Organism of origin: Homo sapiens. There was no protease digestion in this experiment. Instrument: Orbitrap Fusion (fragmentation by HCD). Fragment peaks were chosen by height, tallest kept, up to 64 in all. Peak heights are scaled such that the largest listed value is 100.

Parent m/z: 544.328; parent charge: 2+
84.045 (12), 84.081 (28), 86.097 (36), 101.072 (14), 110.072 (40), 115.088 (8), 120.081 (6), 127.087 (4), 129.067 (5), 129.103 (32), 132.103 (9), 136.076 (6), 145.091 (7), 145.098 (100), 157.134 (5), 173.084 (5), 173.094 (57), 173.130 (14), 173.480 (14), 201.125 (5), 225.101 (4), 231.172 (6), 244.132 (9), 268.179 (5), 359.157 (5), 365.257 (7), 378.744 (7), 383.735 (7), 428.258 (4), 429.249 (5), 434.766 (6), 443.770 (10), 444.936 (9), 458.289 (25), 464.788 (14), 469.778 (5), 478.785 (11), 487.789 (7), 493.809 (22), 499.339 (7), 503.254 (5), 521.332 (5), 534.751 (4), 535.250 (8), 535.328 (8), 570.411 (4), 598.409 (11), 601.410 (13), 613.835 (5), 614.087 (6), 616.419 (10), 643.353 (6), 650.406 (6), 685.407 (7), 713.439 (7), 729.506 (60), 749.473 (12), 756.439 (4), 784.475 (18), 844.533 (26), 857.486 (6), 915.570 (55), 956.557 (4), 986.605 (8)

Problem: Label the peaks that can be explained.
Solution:
y1: 132.103
y2: 231.172
y5: 601.410
y6: 729.506
y6^2+: 365.257
y7: 844.533
y8: 915.570
y8^2+: 458.289
y9: 986.605
y9^2+: 493.809
b2: 173.094
b3: 244.132
b4: 359.157
b6: 643.353
b7: 756.439
b8: 857.486
b8^2+: 429.249
b9: 956.557
b9^2+: 478.785
b9-H2O^2+: 469.778
a2: 145.098
parent-H2O^2+: 535.328
internal TV-CO: 173.130
internal TV: 201.125
internal KRLT: 499.339
imm. K-NH3: 84.081
imm. L/I: 86.097

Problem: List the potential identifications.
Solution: TAADKRLTVL
Estimated probability: 99%
Also possible: -